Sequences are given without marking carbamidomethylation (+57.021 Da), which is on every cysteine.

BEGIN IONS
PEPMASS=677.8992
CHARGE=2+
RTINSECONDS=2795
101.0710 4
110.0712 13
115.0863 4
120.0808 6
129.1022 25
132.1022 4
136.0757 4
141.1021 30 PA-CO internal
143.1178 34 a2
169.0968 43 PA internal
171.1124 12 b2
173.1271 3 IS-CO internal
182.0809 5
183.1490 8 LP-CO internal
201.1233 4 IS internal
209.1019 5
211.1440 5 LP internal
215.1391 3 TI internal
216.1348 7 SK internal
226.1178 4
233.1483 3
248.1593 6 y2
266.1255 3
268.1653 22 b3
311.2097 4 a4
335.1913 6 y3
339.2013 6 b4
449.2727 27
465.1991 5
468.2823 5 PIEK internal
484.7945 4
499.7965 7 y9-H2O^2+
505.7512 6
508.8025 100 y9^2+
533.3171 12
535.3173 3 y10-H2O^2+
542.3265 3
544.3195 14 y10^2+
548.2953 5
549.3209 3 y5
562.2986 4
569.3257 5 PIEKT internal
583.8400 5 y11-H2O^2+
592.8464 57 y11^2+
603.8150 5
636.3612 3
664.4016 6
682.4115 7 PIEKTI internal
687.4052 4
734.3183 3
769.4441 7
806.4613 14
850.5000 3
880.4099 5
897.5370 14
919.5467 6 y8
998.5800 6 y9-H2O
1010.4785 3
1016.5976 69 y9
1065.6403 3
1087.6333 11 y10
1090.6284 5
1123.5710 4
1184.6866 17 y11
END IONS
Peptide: GLPAPIEKTISKT
Estimated confidence: 0.99
Competing matches: nothing close
Precursor error: -2.2 ppm
Share of listed intensity explained: 70%
Backbone bonds with an ion: 7 of 12
Measured neutral mass: 1353.784 Da
Order not fixed by the main ion series: G1-L2, I6-K8, T9-I10, K12-T13

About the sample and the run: Derived from Homo sapiens. Precursor fragmentation: HCD.